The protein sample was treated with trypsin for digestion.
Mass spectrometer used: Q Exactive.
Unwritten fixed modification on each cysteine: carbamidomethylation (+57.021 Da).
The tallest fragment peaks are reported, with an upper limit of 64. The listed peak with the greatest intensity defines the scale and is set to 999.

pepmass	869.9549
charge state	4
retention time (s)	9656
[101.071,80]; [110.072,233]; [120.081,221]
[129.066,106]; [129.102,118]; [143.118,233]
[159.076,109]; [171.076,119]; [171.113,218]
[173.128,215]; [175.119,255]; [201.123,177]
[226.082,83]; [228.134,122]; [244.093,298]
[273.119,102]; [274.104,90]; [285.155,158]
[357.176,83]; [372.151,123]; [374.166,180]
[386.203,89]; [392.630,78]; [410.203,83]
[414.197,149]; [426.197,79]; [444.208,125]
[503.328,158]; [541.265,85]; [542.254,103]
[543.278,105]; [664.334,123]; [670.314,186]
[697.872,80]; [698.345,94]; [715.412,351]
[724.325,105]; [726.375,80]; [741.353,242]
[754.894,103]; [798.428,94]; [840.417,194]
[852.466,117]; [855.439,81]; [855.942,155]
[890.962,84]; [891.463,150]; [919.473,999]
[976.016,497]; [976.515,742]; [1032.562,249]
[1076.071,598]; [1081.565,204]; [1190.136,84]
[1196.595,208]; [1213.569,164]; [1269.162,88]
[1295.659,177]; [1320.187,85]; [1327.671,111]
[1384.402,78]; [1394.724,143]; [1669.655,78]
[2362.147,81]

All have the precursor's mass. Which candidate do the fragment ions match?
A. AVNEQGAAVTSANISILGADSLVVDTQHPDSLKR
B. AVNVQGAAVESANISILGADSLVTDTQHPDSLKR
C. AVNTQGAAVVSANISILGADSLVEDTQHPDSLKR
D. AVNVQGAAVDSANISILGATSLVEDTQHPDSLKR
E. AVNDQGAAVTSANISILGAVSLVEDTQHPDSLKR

Answer: A
Number of matched b and y ions: 23 for A, 8 for B, 9 for C, 8 for D and 8 for E.

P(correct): 0.99
Assigned peaks:
101.071,imm. Q
110.072,imm. H
129.066,int. GA
143.118,a2
159.076,int. SA
171.113,b2
173.128,int. VT-CO
175.119,y1
201.123,int. VT
226.082,int. NE-H2O
228.134,int. NI
244.093,int. NE
273.119,int. SAN
274.104,int. ADS
285.155,b3
357.176,int. LGAD
372.151,int. NEQ
374.166,int. TSAN
386.203,a4
414.197,b4
444.208,int. VDTQ
503.328,y4
542.254,b5
670.314,b7
697.872,y12(2+)
715.412,y6
724.325,b8-NH3
741.353,b8
840.417,b9
852.466,y7
855.439,y15(2+)
855.942,y15(2+) iso1
890.962,y16(2+)
891.463,y16(2+) iso1
919.473,y17(2+)
976.016,y18(2+)
976.515,y18(2+) iso1
1032.562,y19(2+)
1076.071,y20(2+)
1081.565,y9
1196.595,y10
1213.569,b13
1295.659,y11
1394.724,y12